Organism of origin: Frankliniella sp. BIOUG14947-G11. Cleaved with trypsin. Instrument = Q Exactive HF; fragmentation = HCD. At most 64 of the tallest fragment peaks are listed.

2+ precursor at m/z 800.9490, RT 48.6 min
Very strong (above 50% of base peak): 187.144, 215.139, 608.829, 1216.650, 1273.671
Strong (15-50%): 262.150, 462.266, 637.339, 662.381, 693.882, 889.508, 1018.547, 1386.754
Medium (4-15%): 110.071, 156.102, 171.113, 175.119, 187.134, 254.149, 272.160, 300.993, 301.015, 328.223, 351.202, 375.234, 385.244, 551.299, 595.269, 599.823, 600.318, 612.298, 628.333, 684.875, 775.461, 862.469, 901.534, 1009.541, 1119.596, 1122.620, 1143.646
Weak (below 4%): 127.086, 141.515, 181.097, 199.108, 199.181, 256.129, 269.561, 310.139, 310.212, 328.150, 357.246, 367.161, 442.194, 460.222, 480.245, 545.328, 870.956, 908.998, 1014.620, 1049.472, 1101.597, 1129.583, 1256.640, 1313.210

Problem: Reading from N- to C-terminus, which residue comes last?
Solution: Arginine (R).

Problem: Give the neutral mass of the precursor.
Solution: A neutral mass of 1599.883 Da follows from (m/z − 1.00728) × 2.

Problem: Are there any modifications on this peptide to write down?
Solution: Yes, it bears lactylation on K10.

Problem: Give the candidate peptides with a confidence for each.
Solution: TILGPTENIK(+72.02)SISR - 90%

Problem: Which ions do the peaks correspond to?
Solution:
int LG	171.11
y1	175.12
int PT-H2O	181.10
a2	187.14
int PT	199.11
b2	215.14
int GPT	256.13
y2	262.15
int PTE-H2O	310.14
b3-H2O	310.21
int PTE	328.15
b3	328.22
a4	357.25
y3	375.23
b4	385.24
int PTEN	442.19
y4	462.27
y9-H2O²⁺	551.30
y10-H2O²⁺	599.82
y10-NH3²⁺	600.32
y10²⁺	608.83
y11-H2O²⁺	628.33
y11²⁺	637.34
y5	662.38
y12-H2O²⁺	684.88
y12²⁺	693.88
y6	775.46
y7	889.51
y8	1018.55
y9	1119.60
y10	1216.65
y11-NH3	1256.64
y11	1273.67
y12	1386.75

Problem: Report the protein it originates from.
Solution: Mitochondrial-processing peptidase subunit beta (LOC113203431, A0A9C6U1P3, Frankliniella occidentalis), residues 197 to 210; number of other genes with the same peptide: 1.